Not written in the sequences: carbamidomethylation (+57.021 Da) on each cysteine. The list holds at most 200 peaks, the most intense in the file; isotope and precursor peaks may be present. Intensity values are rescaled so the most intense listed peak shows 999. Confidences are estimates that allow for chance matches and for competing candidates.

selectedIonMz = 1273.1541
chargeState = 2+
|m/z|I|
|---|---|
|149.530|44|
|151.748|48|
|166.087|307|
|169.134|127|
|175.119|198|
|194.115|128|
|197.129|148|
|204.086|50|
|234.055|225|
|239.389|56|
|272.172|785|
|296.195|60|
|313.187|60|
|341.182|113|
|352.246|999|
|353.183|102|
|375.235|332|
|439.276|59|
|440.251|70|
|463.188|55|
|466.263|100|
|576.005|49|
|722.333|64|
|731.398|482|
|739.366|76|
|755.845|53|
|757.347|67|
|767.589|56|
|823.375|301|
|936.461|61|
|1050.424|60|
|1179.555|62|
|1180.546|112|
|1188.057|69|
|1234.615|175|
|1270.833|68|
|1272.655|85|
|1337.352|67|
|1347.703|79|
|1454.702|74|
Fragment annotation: 722.333 y7, 823.375 y8, 936.461 y9, 1234.615 y12, 1347.703 y13, 341.182 b4, 440.251 b5, 739.366 b8-H2O, 313.187 a4
Suggested sequence: GSPVVSETINDVLAQVLTNTDGSTK - 90%
Modified residues: none
Formula: C107H181N29O42
Cleavages seen: 7 of 24
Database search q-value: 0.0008

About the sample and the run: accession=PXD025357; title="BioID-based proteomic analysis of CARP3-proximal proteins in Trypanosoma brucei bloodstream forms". The analysed material came from Trypanosoma brucei. Proteolysis: trypsin. Spectra from Q Exactive. Peaks come from MaxQuant's processed lists, in which most multiply charged fragments are given as 1+.